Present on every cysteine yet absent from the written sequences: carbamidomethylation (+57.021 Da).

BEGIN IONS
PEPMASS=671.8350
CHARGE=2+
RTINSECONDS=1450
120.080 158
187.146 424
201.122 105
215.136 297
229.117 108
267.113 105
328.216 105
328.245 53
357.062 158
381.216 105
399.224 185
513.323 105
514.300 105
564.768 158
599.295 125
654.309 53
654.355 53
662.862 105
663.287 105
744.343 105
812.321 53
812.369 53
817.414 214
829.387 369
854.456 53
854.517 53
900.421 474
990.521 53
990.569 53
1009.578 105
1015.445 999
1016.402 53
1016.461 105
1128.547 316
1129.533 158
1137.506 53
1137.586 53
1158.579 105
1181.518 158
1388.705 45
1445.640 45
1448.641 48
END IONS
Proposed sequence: TLIDATENFYR [confident]
Precursor mass error: -0.8 ppm
Intensity explained: 57%
Bonds covered: 5 of 10
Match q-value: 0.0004
Precursor neutral mass: 1341.655 Da
Stretches of unproven order: T1-L2, T6-E7, N8-R11
What each peak is:
1015.445	y8
900.421	y7
187.146	a2
829.387	y6
1128.547	y9
215.136	b2
120.080	Imm-F
564.768	y9^2+
599.295	y4
229.117	internal-ID
201.122	internal-ID-CO
812.369	y6-NH3

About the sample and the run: Sample details: organism: Schwanniomyces etchellsii; strain: CECT 11406; material: yeast cells. The protease used was trypsin. Spectrometer: TripleTOF 6600+.